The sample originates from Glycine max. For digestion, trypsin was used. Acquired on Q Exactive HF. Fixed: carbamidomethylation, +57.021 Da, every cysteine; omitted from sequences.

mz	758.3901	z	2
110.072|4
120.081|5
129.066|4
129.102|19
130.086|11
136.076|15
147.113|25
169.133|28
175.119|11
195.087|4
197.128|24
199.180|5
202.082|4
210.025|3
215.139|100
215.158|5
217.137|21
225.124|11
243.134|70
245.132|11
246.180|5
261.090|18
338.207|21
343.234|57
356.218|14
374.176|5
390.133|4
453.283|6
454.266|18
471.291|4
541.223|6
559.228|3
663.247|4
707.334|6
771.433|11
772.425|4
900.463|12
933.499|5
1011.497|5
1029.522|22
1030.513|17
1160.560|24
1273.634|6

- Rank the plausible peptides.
    EILMEESNVQPVK | 99%

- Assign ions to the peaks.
  y1	147.113
y2	246.180
y3	343.234
y4	471.291
y7	771.433
y9	1029.522
y10	1160.560
y11	1273.634
b2	243.134
b3	356.218
y1-H2O	129.102
y1-NH3	130.086
y4-H2O	453.283
y4-NH3	454.266
y9-H2O	1011.497
b2-H2O	225.124
b3-H2O	338.207
a2	215.139
PV-CO internal	169.133
PV internal	197.128
SN internal	202.082
LM-CO internal	217.137
LM internal	245.132
ME internal	261.090
LME internal	374.176
MEE internal	390.133

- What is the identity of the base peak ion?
  mz=215.139; ion=a2; description=the first 2 residues (EI), charge 1+, minus CO

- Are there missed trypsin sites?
  No missed cleavages.